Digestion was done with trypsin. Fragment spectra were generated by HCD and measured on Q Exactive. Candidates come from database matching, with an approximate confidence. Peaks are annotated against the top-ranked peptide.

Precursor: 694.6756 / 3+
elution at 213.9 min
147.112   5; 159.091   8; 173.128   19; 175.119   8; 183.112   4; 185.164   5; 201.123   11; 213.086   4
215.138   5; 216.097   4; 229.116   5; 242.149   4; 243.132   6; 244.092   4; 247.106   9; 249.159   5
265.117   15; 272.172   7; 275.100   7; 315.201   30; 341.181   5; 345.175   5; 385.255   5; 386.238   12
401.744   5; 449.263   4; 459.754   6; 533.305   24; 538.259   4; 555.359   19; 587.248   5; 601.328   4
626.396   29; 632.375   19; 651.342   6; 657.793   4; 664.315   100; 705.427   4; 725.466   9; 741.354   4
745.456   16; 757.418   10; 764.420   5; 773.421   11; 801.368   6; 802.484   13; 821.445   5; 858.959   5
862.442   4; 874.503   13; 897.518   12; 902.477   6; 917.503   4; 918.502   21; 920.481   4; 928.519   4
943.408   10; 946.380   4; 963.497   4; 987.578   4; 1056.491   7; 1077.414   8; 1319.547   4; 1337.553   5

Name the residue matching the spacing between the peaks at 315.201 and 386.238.
Gap: 71.037 | Match: alanine (A) | Residue mass: 71.037

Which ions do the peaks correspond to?
315.201 (y3), 533.305 (y5), 632.375 (y6), 745.456 (y7), 265.117 (a2), 874.503 (y8), 386.238 (y4), 773.421 (y14²⁺), 201.123 (y2-NH3), 1077.414 (b9-H2O), 275.100 (b2-H2O), 147.112 (y1), 764.420 (y14-H2O²⁺), 341.181 (int PDK), 1337.553 (b11), 1319.547 (b11-H2O), 946.380 (b8-H2O), 987.578 (y9)

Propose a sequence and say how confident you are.
EYEDPDKSMLELVFAPAK (very high)

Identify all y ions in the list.
y1, y3, y4, y5, y6, y7, y8, y9 and y14.

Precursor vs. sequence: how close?
Theoretical m/z = 694.6748, thus error = +1.1 ppm.